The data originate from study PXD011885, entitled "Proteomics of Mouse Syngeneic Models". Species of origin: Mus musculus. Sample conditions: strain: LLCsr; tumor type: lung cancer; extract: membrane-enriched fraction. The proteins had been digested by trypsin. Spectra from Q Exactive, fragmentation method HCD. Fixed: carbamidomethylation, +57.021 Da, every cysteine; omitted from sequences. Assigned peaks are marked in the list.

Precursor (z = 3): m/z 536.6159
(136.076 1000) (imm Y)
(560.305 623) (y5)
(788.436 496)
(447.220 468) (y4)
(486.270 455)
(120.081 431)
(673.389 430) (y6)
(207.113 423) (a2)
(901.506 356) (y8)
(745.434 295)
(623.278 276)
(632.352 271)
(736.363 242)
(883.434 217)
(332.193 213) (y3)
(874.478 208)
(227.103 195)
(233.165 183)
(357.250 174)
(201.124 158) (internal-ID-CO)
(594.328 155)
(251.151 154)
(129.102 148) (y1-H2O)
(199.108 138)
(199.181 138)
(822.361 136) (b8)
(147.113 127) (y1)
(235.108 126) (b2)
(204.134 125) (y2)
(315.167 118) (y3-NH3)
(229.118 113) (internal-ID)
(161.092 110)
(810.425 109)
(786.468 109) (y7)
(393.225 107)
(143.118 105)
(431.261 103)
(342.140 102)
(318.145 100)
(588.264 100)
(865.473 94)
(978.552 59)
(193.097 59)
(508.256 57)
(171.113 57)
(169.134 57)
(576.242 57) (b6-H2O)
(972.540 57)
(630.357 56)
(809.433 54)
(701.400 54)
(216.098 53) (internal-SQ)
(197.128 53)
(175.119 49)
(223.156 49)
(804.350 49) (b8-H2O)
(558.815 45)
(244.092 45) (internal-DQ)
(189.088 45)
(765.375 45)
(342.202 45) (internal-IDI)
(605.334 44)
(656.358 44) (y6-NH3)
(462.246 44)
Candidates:
* AYSGSQIDILIDQGK [99%]
Mass error: +3.5 ppm
Cleavages seen: 9 of 14
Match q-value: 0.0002
Protein: S-formylglutathione hydrolase (Esd, Q9R0P3)
Position in protein: 210-224
Measured neutral mass: 1606.826 Da